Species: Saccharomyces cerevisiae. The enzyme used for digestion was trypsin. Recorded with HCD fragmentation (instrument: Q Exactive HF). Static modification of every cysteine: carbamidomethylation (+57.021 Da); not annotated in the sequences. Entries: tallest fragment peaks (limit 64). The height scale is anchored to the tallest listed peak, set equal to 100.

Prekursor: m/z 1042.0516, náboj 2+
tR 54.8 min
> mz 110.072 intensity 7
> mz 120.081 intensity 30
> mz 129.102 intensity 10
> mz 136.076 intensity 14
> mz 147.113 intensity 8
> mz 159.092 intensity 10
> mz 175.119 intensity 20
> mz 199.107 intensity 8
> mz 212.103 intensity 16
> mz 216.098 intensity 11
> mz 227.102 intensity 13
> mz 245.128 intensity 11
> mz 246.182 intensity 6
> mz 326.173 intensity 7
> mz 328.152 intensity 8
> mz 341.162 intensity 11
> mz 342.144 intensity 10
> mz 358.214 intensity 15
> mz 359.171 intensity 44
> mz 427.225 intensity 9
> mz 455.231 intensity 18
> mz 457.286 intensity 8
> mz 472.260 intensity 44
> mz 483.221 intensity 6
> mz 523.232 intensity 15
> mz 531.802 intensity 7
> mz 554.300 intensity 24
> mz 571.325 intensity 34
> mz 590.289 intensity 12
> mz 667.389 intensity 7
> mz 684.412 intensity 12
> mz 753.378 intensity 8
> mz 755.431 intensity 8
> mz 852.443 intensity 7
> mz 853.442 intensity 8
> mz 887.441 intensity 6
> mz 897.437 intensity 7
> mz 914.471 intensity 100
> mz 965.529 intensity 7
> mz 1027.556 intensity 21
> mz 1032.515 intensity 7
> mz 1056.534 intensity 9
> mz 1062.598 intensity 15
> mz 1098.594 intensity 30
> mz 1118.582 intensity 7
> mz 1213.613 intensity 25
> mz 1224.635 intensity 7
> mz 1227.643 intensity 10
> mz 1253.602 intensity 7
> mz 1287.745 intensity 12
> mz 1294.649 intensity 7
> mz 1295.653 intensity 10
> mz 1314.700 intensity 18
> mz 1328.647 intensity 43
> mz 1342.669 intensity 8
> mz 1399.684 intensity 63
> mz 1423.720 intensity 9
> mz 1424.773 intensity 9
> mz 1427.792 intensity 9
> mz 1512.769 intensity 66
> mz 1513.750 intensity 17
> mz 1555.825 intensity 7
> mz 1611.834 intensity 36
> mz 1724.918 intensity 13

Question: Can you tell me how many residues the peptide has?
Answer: Its length is 19 residues.

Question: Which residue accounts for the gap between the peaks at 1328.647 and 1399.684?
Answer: The peaks are 71.037 apart, matching alanine (A) with residue mass 71.037.

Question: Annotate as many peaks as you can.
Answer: {"y1 +R": 175.12, "y5": 590.29, "y8 +PNI": 914.47, "y9 +L": 1027.56, "y10 +A": 1098.59, "y11 +D": 1213.61, "y12 +D": 1328.65, "y13 +A": 1399.68, "y14 +L": 1512.77, "y15 +V": 1611.83, "y16 +L": 1724.92, "b2 +NP": 212.10, "b3 +F": 359.17, "b4 +L": 472.26, "b5 +V": 571.33, "b6 +L": 684.41, "b10": 1056.53, "y8-NH3": 897.44, "b3-H2O": 341.16, "b3-NH3": 342.14, "b4-NH3": 455.23, "b5-NH3": 554.30, "b6-NH3": 667.39, "b8-NH3": 853.44, "int(PF)": 245.13, "int(PFL)": 358.21, "imm. F": 120.08}

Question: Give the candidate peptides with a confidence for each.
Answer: NPFLVLADDALPNITQADR (prob. 0.90)

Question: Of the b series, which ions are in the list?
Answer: b2, b3, b4, b5, b6 and b10.